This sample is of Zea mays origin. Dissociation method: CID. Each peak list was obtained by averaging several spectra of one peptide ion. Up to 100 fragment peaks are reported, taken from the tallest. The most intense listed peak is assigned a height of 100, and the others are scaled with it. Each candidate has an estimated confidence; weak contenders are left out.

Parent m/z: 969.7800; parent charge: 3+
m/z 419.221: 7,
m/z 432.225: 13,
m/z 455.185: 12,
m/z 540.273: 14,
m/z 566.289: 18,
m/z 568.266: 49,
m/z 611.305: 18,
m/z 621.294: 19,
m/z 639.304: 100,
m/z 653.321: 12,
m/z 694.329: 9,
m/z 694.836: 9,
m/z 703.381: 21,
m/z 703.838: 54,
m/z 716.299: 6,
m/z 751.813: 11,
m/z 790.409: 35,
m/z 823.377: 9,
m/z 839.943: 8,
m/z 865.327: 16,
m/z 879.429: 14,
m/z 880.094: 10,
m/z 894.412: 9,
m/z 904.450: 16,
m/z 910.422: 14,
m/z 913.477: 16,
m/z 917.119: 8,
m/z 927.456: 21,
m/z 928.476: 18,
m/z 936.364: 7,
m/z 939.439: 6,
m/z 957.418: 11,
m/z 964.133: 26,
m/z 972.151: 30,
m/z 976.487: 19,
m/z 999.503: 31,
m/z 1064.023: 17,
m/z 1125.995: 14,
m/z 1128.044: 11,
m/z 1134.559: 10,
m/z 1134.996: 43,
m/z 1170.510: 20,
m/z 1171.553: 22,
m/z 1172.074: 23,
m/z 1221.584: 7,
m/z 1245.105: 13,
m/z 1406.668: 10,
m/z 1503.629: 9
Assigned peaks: 432.225 is y(3) | 455.185 is b(4) | 540.273 is a(5) | 568.266 is b(5) | 611.305 is y(11)++ | 621.294 is b(6)-H2O | 639.304 is b(6) | 694.329 is y(13)-H2O++ | 694.836 is y(13)-NH3++ | 703.381 is y(6) | 790.409 is y(7) | 823.377 is b(8) | 894.412 is b(9) | 976.487 is y(8) | 1125.995 is y(22)-H2O++ | 1134.559 is y(10) | 1134.996 is y(22)++ | 1170.510 is y(23)++ | 1221.584 is y(11)
Best candidate: SGFYLAPSATSSM[Oxidation]DAPSSGTWSGTLWAR (confidence 90%)
Formula: C128H187N33O43S; Cleavages seen: 11 of 27; Stretches of unproven order: S1-Y4, P7-S8, T10-S17, G19-T20, G23-L25, W26-R28